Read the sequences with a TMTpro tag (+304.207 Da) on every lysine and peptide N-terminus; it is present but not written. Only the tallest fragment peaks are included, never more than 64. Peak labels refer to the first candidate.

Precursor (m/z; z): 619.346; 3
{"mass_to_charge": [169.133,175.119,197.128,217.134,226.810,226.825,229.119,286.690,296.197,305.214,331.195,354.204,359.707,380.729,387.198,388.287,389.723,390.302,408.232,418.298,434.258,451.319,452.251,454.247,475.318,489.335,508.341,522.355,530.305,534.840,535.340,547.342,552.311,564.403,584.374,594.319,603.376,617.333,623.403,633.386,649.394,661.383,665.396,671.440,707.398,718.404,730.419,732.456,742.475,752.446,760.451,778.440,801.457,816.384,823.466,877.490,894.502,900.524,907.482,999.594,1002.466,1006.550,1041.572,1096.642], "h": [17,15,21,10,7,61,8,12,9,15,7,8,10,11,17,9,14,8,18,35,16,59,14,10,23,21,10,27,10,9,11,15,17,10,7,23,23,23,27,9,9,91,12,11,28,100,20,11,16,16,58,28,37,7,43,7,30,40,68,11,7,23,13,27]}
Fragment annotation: 175.119: y1, 552.311: y4, 665.396: y5, 823.466: y7, 894.502: y8, 1041.572: y9, 418.298: b1, 489.335: b2, 603.376: b3, 718.404: b4, 390.302: a1, 305.214: cleaved tag
Top hit: IANDPFAGTLTYIR, probability 0.99
Mods: only the fixed ones | Chemical formula: C79[13C]7H135N19[15N]2O24 | Backbone bonds with an ion: 10 of 13 | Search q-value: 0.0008 | Protein match: Elongation factor G 1 (fusA1, Q6MJ13) | Precursor neutral mass: 1855.016 Da | Residues whose order the peaks leave open: G8-T9, T11-I13
Looks chimeric with: ELNVPVVALSQLNR, charge 3, m/z 619.37; its peaks: 530.305: y4, 547.342: b2, 617.333: y5, 661.383: b3, 730.419: y6, 760.451: b4, 801.457: y7, 900.524: y8, 999.594: y9, 1096.642: y10

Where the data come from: Organism: Bdellovibrio bacteriovorus HD100. Enzymatic digestion was performed using trypsin. Data were collected on Orbitrap Fusion Lumos.